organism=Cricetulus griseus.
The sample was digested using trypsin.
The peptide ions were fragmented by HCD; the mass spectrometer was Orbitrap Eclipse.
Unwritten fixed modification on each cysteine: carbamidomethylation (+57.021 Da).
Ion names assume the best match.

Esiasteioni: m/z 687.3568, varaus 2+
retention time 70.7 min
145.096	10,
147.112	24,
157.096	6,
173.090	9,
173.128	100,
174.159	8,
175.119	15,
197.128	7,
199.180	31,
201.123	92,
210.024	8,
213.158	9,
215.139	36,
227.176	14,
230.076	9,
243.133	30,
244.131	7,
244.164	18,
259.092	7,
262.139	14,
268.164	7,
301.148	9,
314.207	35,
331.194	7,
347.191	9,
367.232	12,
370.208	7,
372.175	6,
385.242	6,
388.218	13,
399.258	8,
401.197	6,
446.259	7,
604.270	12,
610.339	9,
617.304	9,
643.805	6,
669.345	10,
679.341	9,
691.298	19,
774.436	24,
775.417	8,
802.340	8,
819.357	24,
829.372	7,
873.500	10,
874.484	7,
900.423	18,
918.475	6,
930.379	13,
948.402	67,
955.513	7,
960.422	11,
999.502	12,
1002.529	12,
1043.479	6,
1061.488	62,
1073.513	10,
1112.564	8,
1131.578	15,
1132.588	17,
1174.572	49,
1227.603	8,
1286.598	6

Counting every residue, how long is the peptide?
Its length is 12 residues.

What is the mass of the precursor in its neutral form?
Using (m/z − 1.00728) × 2, the mass is 1372.699 Da.

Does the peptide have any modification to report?
No, there is none to report.

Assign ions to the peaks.
  215.139 a2
  243.133 b2
  147.112 y1
  774.436 y7
  1132.588 y10 isotope
  1131.578 y10
  873.500 y8
  347.191 y3
  1227.603 b11
  446.259 y4
  372.175 b3

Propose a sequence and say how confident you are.
LEEEVSQLVAEK (confidence 99%)

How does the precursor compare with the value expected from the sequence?
The calculated value is m/z 687.3616, and the resulting error is -6.9 ppm.

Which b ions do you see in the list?
b2, b3 and b11.